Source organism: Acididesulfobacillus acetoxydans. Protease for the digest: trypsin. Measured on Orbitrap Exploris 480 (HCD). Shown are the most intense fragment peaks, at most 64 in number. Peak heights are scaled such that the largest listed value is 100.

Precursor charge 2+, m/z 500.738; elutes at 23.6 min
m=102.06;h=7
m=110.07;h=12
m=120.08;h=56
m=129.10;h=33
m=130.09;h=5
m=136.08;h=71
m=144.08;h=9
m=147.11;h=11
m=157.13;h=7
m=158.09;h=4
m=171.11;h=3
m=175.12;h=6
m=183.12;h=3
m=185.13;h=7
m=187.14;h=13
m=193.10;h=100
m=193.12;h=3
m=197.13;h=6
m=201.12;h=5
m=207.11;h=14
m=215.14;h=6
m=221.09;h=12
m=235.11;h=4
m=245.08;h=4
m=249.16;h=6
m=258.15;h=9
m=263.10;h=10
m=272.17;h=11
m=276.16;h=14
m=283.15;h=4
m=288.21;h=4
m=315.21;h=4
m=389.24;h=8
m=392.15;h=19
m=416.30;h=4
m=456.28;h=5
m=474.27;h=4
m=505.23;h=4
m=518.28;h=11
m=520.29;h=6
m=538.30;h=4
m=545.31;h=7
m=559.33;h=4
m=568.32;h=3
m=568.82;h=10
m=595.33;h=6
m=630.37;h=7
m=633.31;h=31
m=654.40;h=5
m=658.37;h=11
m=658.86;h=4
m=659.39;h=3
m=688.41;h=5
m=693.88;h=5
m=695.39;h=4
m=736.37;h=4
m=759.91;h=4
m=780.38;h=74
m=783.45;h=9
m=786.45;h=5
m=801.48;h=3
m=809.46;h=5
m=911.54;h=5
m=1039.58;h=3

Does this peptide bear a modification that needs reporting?
No modification to report.

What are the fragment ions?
{"147.11": "y1 +K", "276.16": "y2 +E", "389.24": "y3 +I", "518.28": "y4 +E", "633.31": "y5 +D", "780.38": "y6 +F", "221.09": "b2 +GY", "129.10": "y1-H2O", "130.09": "y1-NH3", "258.15": "y2-H2O", "193.10": "a2", "245.08": "int(DE)", "263.10": "int(FD)", "392.15": "int(FDE)", "505.23": "int(FDEI)", "102.06": "immonium E", "120.08": "immonium F", "136.08": "immonium Y"}

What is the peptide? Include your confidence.
GYFDEIEK - firm, 99%

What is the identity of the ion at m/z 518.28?
The ion observed at m/z 518.28 is y4. It represents the last 4 residues (EIEK), charge 1+.

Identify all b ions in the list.
b2.

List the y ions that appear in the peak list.
y1, y2, y3, y4, y5 and y6.

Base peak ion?
That's a2 at m/z 193.10, in other words the first 2 residues (GY), charge 1+, minus CO.